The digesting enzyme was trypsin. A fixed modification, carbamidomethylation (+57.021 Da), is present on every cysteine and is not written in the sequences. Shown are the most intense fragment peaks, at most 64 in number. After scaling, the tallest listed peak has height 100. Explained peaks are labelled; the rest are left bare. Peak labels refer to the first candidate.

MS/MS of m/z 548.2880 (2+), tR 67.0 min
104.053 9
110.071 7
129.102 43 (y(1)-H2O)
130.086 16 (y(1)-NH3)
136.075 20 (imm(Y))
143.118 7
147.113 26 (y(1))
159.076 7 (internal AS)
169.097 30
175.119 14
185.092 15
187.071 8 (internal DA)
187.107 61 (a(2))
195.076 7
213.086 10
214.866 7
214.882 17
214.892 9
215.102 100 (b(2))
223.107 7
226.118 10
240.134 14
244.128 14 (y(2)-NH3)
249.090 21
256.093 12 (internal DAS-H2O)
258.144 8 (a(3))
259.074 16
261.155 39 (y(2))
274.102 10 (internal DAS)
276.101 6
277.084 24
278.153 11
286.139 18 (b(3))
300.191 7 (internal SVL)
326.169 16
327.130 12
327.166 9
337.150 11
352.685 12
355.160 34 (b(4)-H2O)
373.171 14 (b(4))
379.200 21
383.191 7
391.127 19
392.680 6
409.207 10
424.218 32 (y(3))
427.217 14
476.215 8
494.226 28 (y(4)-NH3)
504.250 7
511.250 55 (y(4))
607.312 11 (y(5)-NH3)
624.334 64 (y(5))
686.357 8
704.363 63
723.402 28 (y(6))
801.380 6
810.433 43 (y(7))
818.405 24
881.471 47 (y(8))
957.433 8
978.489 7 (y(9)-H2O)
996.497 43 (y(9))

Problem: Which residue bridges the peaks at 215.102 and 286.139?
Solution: The residue matching the gap of 71.037 is alanine (A), residue mass 71.037.

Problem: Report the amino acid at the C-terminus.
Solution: K = lysine.

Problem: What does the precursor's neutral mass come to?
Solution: Multiplying (m/z − 1.00728) by 2 gives a neutral mass of 1094.561 Da.

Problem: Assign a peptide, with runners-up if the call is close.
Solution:
  VDASVLSYNK, secure, 99%

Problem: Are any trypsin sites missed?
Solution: No missed cleavages.

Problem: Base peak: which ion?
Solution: The annotation at m/z 215.102 is b(2), which stands for the first 2 residues (VD), charge 1+.

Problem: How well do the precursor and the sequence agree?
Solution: That is an error of +0.6 ppm, since the calculated m/z is 548.2877.

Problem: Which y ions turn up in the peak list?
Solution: y1, y2, y3, y4, y5, y6, y7, y8 and y9.